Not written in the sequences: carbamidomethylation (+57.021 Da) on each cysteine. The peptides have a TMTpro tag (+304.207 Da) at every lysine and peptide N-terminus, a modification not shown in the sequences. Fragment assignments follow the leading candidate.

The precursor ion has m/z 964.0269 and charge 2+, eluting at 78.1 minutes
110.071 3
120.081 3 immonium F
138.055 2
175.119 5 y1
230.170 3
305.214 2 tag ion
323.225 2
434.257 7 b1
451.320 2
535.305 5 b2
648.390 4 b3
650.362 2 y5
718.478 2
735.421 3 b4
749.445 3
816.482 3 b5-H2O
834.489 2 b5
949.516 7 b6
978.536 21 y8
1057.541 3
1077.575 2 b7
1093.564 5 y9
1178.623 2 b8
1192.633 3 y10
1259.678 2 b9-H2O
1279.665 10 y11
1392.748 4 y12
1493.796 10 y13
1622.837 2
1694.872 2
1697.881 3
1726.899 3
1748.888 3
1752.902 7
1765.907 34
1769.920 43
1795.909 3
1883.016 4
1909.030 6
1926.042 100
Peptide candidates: {"ETISVDQTVTQVFR": "very high"}
Mods: only the fixed ones; Chemical formula: C78[13C]7H140N20[15N]2O28; Calculated mass: 1926.0383 Da; Mass error: +0.5 ppm; Intensity explained: 31%; Bond coverage: 10 of 13; Protein match: GATOR1 complex protein DEPDC5 (Depdc5, A0A8I5YBC5); Residues: 65-78; Species: Rattus norvegicus; Residues whose order the peaks leave open: T10-F13

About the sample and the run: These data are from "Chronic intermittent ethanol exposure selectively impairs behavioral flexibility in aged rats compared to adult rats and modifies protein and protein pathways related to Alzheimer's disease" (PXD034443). Organism of origin: Rattus norvegicus. Sample details: material: hippocampus; time: young adult (8 weeks old at start); tmt mix: ethanol gavage and water gavage rats; fraction: 23. Protease for the digest: trypsin. For these measurements the instrument was Q Exactive HF.